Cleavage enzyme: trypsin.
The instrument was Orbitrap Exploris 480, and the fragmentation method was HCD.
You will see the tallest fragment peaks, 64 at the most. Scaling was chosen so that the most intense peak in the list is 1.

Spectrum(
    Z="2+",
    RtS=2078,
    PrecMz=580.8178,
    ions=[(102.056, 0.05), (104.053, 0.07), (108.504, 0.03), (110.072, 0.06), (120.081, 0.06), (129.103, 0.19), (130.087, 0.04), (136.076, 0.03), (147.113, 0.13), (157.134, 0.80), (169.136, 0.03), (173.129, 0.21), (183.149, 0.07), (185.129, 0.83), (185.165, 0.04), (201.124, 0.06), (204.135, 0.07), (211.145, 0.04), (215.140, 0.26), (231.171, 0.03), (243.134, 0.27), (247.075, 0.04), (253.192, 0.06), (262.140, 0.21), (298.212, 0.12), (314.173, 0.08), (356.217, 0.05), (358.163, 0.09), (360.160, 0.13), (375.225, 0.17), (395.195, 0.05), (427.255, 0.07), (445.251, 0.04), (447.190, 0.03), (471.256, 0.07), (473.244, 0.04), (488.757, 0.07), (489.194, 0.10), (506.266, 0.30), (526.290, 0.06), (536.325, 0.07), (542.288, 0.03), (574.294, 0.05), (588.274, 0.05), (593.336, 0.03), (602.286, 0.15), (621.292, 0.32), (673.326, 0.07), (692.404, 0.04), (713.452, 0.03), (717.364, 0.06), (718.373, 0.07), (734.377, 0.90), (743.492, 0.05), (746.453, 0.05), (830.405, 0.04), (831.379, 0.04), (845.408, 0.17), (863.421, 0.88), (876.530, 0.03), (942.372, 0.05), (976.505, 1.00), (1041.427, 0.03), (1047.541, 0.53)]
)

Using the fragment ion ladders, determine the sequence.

A precursor at m/z 580.8178 with charge 2+ means a neutral mass of 1159.621 Da.

y-ion ladder, read starting at the C-terminus, from H2O plus a proton (19.018):
y1 147.113: +128.095 = K
y2 262.140: +115.027 = D
y3 375.225: +113.085 = L/I
y4 506.266: +131.041 = M
y5 621.292: +115.026 = D
y6 734.377: +113.085 = L/I
y7 863.421: +129.044 = E
y8 976.505: +113.084 = L/I
y9 1047.541: +71.036 = A
Gap between the last y ion and the whole peptide (MH+): 113.09 = L/I

From a start of one proton (1.007), the b ions read from the N-terminal end:
b2 185.129: +184.122 = a gap that could be A + L/I
b3 298.212: +113.083 = L/I
b4 427.255: +129.043 = E

Result: LALELDMIDK, 1159.616 Da (calculated). These steps cannot tell L from I.

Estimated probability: 0.99
Fragment matches:
m/z 147.113: y(1) +K
m/z 262.140: y(2) +D
m/z 375.225: y(3) +I
m/z 506.266: y(4) +M
m/z 621.292: y(5) +D
m/z 734.377: y(6) +L
m/z 863.421: y(7) +E
m/z 976.505: y(8) +L
m/z 488.757: y(8)(2+)
m/z 1047.541: y(9) +A
m/z 185.129: b(2) +LA
m/z 298.212: b(3) +L
m/z 427.255: b(4) +E
m/z 129.103: y(1)-H2O
m/z 130.087: y(1)-NH3
m/z 845.408: y(7)-H2O
m/z 157.134: a(2)
m/z 215.140: int(LE-CO)
m/z 243.134: int(LE)
m/z 247.075: int(DM)
m/z 314.173: int(ALE)
m/z 356.217: int(LEL)
m/z 358.163: int(ELD)
m/z 360.160: int(LDM)
m/z 473.244: int(LDMI)
m/z 102.056: immonium E
m/z 104.053: immonium M